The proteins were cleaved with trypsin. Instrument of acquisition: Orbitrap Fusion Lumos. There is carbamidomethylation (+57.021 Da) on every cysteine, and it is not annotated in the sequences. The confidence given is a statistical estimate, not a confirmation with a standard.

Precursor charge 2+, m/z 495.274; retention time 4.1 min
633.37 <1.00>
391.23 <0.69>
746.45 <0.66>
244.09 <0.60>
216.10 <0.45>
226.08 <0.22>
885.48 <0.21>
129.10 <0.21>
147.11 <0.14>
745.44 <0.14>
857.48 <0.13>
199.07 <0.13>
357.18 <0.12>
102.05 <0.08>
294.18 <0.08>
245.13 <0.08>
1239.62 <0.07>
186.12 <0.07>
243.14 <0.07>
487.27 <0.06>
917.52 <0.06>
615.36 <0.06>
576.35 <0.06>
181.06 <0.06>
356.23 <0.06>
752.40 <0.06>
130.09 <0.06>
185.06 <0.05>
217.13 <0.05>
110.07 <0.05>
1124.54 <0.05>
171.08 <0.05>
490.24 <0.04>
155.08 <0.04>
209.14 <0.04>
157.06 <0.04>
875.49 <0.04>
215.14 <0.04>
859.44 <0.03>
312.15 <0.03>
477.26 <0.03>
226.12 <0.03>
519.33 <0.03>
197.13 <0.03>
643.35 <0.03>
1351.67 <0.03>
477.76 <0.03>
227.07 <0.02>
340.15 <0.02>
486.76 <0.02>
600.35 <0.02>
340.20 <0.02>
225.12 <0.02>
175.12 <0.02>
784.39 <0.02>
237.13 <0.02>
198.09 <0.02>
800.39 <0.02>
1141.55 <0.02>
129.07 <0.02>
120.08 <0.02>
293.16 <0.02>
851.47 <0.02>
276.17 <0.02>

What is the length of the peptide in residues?
9 residues long.

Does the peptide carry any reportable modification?
Nope.

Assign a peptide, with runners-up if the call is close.
NEIGGKPFK (0.99)

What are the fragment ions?
102.05: imm. E, 120.08: imm. F, 129.10: y1-H2O, 130.09: y1-NH3, 147.11: y1, 186.12: internal-GK, 216.10: a2, 217.13: internal-PF-CO, 226.08: b2-H2O, 227.07: b2-NH3, 243.14: internal-GGK, 244.09: b2, 245.13: internal-PF, 294.18: y2, 340.15: b3-NH3, 340.20: internal-GGKP, 356.23: internal-IGGK, 357.18: b3, 391.23: y3, 486.76: p-NH3 2+, 519.33: y4, 576.35: y5, 633.37: y6, 746.45: y7, 857.48: y8-H2O, 875.49: y8

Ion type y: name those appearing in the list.
y1, y2, y3, y4, y5, y6, y7 and y8.

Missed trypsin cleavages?
None were missed.

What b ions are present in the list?
b2 and b3.

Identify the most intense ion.
The m/z 633.37 peak is y6, meaning the last 6 residues (GGKPFK), charge 1+.